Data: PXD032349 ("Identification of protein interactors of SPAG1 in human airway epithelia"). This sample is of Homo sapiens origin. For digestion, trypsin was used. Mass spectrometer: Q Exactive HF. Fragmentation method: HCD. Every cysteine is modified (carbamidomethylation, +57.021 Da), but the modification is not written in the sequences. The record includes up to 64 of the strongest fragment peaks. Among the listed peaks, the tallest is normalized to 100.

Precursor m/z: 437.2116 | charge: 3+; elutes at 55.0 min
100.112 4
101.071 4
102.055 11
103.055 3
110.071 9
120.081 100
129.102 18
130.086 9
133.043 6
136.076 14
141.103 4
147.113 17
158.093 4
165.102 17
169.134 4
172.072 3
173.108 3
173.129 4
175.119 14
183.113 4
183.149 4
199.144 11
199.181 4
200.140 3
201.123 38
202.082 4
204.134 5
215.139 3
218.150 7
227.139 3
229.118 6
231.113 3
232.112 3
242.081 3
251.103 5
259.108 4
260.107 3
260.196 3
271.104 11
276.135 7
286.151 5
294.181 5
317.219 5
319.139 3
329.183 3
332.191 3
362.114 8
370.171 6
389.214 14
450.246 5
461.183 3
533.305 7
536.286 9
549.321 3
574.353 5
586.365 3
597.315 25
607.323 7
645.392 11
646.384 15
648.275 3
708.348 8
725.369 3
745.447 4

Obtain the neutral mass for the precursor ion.
1308.613 Da, calculated as (m/z − 1.00728) × 3.

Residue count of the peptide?
The peptide is 12 residues long.

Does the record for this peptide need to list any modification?
None to report.

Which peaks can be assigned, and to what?
102.055 -> imm. E | 120.081 -> imm. F | 129.102 -> y1-H2O+ | 130.086 -> y1-NH3+ | 133.043 -> imm. C(cam) | 147.113 -> y1+ | 172.072 -> int GN | 200.140 -> y2-H2O+ | 201.123 -> y2-NH3+ | 202.082 -> b2+ | 218.150 -> y2+ | 232.112 -> int CV-CO | 260.107 -> int CV | 276.135 -> int AFG | 319.139 -> int FGN | 332.191 -> y3+ | 362.114 -> b3+ | 389.214 -> y4+ | 461.183 -> b4+ | 536.286 -> y5+ | 607.323 -> y6+

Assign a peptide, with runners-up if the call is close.
SNCVLEAFGNAK
How sure: 0.99

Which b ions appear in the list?
b2, b3 and b4.

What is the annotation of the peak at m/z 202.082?
It is b2+ at m/z 202.082: the first 2 residues (SN), charge 1+.

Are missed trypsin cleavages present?
There are none.